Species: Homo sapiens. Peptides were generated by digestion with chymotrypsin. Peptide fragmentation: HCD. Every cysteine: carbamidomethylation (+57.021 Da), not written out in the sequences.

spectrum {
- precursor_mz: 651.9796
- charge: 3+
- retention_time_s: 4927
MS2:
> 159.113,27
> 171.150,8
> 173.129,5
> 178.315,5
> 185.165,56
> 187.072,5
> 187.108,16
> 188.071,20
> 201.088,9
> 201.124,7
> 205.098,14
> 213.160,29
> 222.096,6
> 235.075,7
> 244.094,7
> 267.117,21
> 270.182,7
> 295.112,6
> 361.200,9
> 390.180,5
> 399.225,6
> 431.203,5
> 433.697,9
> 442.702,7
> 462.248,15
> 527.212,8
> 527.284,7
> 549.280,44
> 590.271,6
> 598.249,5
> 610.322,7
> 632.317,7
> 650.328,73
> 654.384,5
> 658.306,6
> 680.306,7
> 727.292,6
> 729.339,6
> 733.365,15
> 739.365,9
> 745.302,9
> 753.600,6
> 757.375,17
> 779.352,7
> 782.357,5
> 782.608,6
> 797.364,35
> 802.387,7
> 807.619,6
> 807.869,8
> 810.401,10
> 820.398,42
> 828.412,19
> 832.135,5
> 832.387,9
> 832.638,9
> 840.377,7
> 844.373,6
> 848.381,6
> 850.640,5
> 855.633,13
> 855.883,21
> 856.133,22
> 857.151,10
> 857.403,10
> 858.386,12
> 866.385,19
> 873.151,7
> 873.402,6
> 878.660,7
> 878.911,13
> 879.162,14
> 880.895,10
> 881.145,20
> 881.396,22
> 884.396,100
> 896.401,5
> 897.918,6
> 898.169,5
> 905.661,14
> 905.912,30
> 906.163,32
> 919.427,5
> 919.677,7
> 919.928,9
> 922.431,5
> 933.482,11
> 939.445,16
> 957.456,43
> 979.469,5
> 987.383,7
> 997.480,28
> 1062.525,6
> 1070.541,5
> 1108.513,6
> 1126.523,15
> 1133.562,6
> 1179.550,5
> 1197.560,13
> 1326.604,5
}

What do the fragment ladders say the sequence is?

Precursor neutral mass is 1952.917 Da (m/z 651.9796, charge state 3+).

In the y series, reading runs from the C-terminus and begins at water plus a proton (19.018):
y1 205.098: +186.080 = W
y2 361.200: +156.102 = R
y3 462.248: +101.048 = T
y4 549.280: +87.032 = S
y5 650.328: +101.048 = T
y6 797.364: +147.036 = M(+15.99)
y7 884.396: +87.032 = S
y8 997.480: +113.084 = L/I
y9 1126.523: +129.043 = E
y10 1197.560: +71.037 = A
y11 1326.604: +129.044 = E
Last y ion to whole peptide (MH+): 627.32 = a stretch of undetermined residues

b ions: N-terminus first, starting mass one proton (1.007):
b2 213.160: +212.153 = a gap that may be L/I + V (this step gives no order)
b3 270.182: +57.022 = G
b4 399.225: +129.043 = E
b? 527.284: +128.059 = a gap that may be Q, or A + G (this step gives no order)
b? 757.375: +230.091 = a gap that may be E + T, or M + V (this step gives no order)
b? 828.412: +71.037 = A
b? 957.456: +129.044 = E
b? 1070.541: +113.085 = L/I

Between the cleavages of b 527.284 and y 1326.604, by the precursor mass: 101.04 = T

So far the sequence reads [212.153 Da]GE[128.059 Da]TEAELSM(+15.99)TSTRW, with masses in place of the unread parts. Any L could be I.

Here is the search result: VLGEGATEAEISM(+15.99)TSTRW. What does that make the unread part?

VL weighs 212.152, for the gap of 212.153.
GA weighs 128.059, for the gap of 128.059.
Whole peptide: calculated 1952.915 Da, measured 1952.917.

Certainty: near certain, 99%
Annotated peaks: 173.129 int(IS-CO); 185.165 a2; 187.072 int(GE); 201.088 int(EA); 201.124 int(IS); 205.098 y1; 213.160 b2; 235.075 int(SM(+15.99)); 244.094 int(GEG); 270.182 b3; 361.200 y2; 390.180 y6-H2O(2+); 399.225 b4; 433.697 y7-H2O(2+); 442.702 y7(2+); 462.248 y3; 527.284 b6; 549.280 y4; 610.322 b7-H2O; 632.317 y5-H2O; 650.328 y5; 733.365 y6-CH4SO; 739.365 b8-H2O; 757.375 b8; 779.352 y6-H2O; 797.364 y6; 810.401 b9-H2O; 820.398 y7-CH4SO; 828.412 b9; 866.385 y7-H2O; 884.396 y7; 919.427 y17-NH3(2+); 919.928 y17-NH3(2+) isotope; 933.482 y8-CH4SO; 939.445 b10-H2O; 957.456 b10; 979.469 y8-H2O; 997.480 y8; 1062.525 y9-CH4SO; 1070.541 b11; 1108.513 y9-H2O; 1126.523 y9; 1133.562 y10-CH4SO; 1179.550 y10-H2O; 1197.560 y10; 1326.604 y11